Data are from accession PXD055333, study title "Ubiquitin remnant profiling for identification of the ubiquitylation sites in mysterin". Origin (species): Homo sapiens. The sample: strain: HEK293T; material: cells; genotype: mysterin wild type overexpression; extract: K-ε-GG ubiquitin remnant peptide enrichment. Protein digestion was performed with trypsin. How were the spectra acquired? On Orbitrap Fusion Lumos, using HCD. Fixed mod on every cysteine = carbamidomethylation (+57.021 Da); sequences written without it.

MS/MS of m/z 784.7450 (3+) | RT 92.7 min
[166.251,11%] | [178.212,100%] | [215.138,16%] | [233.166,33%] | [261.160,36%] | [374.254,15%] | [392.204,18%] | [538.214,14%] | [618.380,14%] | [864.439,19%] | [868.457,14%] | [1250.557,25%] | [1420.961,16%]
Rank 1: LFMLLLEK[+114.0429]EEQMDGTVTLK, probability 60%; or other, probability 40%
Annotated peaks:
- 233.166: a2+
- 261.160: b2+
- 392.204: b3+
- 618.380: b5+
- 864.439: y8+